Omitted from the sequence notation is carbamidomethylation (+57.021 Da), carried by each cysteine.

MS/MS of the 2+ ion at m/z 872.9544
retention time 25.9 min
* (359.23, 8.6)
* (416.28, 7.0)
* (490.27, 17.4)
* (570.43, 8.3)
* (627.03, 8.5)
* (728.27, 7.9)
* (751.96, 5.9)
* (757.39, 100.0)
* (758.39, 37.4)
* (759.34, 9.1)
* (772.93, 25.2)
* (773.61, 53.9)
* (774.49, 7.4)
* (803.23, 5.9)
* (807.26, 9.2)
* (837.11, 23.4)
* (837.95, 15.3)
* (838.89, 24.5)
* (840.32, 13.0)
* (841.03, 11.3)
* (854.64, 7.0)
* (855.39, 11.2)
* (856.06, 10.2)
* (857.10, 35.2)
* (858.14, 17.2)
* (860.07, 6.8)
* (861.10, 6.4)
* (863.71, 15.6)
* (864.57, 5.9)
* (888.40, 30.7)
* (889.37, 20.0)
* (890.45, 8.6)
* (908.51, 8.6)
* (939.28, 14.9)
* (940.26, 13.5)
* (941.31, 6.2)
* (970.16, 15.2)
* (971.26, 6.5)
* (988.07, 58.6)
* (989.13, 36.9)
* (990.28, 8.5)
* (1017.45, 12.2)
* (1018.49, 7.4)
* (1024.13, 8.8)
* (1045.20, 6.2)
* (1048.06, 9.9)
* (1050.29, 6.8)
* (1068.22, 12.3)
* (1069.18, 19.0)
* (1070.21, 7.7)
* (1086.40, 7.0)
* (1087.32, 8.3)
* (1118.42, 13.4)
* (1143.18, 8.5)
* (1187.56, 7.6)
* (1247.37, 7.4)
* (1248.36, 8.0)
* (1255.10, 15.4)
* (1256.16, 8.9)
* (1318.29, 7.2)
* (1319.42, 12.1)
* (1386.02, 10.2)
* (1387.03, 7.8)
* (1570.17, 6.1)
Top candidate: EIAIAETEMPGLMAIR
Probability correct: 99%
Modifications: none; Calculated mass: 1743.8899 Da; Bond coverage: 8 of 15; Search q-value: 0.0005
Labelled peaks: 757.39 [y7], 758.39 [y7 13C], 857.10 [b8], 888.40 [y8], 889.37 [y8 13C], 490.27 [y4], 858.14 [b8 13C], 863.71 [parent-H2O^2], 1118.42 [y10], 1017.45 [y9], 359.23 [y3], 627.03 [b6], 728.27 [b7], 1247.37 [y11], 1018.49 [y9 13C], 751.96 [y14^2]

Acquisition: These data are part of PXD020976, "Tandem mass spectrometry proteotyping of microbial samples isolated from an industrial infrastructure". The peptides come from proteins digested with trypsin. The instrument used was LTQ Orbitrap. Fragments were measured at unit resolution, so match them within 0.5 m/z.